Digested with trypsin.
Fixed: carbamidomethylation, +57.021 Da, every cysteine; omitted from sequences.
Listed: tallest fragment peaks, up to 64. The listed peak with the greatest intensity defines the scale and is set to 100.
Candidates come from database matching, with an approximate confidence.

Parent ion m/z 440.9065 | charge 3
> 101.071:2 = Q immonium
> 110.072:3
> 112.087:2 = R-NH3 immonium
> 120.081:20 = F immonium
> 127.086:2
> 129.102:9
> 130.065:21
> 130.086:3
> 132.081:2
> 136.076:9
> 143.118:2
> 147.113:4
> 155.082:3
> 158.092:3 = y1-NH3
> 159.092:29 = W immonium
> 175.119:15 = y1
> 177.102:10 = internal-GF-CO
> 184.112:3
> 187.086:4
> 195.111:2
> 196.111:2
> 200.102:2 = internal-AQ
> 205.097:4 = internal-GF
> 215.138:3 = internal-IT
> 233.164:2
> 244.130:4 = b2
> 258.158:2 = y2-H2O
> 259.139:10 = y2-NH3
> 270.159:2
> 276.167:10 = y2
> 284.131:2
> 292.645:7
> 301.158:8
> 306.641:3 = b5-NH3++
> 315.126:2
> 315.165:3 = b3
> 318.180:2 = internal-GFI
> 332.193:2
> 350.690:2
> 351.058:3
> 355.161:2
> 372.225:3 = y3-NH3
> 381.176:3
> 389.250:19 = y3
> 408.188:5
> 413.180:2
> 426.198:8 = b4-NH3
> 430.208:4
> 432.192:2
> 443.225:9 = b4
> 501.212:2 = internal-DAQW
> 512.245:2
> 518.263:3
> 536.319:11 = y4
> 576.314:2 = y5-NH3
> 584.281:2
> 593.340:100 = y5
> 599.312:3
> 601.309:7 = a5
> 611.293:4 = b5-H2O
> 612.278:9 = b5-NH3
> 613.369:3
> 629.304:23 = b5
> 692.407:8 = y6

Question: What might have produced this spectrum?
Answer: KDAQWVGFITR
Conf.: 99%